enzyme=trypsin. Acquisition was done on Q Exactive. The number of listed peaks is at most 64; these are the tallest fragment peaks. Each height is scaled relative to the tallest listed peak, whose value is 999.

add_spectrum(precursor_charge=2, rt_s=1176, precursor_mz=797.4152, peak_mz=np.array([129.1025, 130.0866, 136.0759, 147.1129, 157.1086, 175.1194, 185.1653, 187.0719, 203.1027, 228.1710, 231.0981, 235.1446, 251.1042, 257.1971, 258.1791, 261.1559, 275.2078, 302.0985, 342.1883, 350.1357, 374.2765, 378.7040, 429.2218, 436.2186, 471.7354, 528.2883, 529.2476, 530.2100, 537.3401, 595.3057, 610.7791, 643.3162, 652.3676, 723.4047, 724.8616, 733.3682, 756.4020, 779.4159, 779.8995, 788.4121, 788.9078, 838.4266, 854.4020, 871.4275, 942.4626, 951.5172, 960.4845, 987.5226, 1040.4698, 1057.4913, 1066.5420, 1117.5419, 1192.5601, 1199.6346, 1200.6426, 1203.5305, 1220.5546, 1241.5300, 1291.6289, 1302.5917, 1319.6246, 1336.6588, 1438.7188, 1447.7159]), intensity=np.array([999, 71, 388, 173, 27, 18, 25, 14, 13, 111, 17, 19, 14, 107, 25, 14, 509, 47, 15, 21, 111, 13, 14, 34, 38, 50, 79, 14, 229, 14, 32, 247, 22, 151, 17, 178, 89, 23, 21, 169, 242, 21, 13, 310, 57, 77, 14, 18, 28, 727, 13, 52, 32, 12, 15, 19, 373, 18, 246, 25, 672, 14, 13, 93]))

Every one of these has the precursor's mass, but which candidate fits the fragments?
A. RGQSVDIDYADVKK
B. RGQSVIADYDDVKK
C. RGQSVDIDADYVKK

Selected: C, RGQSVDIDADYVKK. In terms of matched b and y ions, the counts are 19 for A, 11 for B and 25 for C.

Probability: 99%
Fragment annotation:
147.1129 → y1 +K
275.2078 → y2 +K
374.2765 → y3 +V
537.3401 → y4 +Y
652.3676 → y5 +D
723.4047 → y6 +A
838.4266 → y7 +D
951.5172 → y8 +I
1066.5420 → y9 +D
342.1883 → b3 +RGQ
429.2218 → b4 +S
528.2883 → b5 +V
643.3162 → b6 +D
756.4020 → b7 +I
378.7040 → b7++
871.4275 → b8 +D
436.2186 → b8++
942.4626 → b9 +A
471.7354 → b9++
1057.4913 → b10 +D
529.2476 → b10++
1220.5546 → b11 +Y
610.7791 → b11++
1319.6246 → b12 +V
1447.7159 → b13 +K
129.1025 → y1-H2O
130.0866 → y1-NH3
257.1971 → y2-H2O
258.1791 → y2-NH3
854.4020 → b8-NH3
1040.4698 → b10-NH3
1203.5305 → b11-NH3
1302.5917 → b12-NH3
1192.5601 → a11
1291.6289 → a12
788.4121 → precursor-H2O++
788.9078 → precursor-NH3++
187.0719 → DA internal
228.1710 → VK internal
302.0985 → DAD internal
350.1357 → ADY internal
136.0759 → immonium Y